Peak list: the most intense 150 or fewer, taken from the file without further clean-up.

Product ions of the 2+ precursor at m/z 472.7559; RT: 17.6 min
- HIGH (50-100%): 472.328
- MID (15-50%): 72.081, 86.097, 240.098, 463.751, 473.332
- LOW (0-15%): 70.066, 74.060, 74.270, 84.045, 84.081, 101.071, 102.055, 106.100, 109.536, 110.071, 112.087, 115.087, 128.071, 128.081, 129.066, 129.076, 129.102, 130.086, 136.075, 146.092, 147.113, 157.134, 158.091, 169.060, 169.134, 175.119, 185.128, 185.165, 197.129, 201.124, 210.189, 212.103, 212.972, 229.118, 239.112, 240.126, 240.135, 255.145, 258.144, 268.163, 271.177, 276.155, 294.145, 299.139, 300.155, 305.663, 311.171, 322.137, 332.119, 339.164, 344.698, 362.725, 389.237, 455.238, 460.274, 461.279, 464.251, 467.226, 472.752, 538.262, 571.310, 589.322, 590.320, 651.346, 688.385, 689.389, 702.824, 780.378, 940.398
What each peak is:
m/z 147.113: y1
m/z 276.155: y2
m/z 389.237: y3
m/z 460.274: y4
m/z 589.322: y5
m/z 688.385: y6
m/z 344.698: y6^2
m/z 129.102: y1-H2O
m/z 130.086: y1-NH3
m/z 258.144: y2-H2O
m/z 571.310: y5-H2O
m/z 239.112: b2-H2O
m/z 240.098: b2-NH3
m/z 339.164: b3-NH3
m/z 467.226: b4-H2O
m/z 538.262: b5-H2O
m/z 651.346: b6-H2O
m/z 780.378: b7-H2O
m/z 101.071: a1
m/z 463.751: parent-H2O^2
m/z 472.752: parent^2
m/z 157.134: internal-AI-CO
m/z 185.128: internal-AI
m/z 201.124: internal-VE-CO
m/z 229.118: internal-VE
m/z 300.155: internal-VEA
m/z 72.081: imm. V
m/z 84.045: imm. E-H2O
m/z 84.081: imm. K-NH3
m/z 86.097: imm. L/I
m/z 102.055: imm. E
m/z 461.279: y4 M+1
m/z 464.251: parent-H2O^2 M+1
m/z 590.320: y5 M+1
m/z 689.389: y6 M+1
Likeliest peptide: QQVEAIEK (high)
Mods: none | Calculated monoisotopic mass: 943.4975 Da | Error: -0.2 ppm | Matched intensity: 52% | Backbone bonds with an ion: 6 of 7 | Protein match: Coiled-coil domain containing 91 (CCDC91, A0A3Q1LKF0) | Position in protein: 229-236 | Protein's organism: Bos taurus | Stretches of unproven order: none

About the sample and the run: The specimen is from Bos taurus. Sample details: strain: German Holstein; material: kidney cortex and medulla; medium: total mixed ration, 15% crude protein. The enzyme used for digestion was trypsin. Mass spectrometer: Q Exactive HF.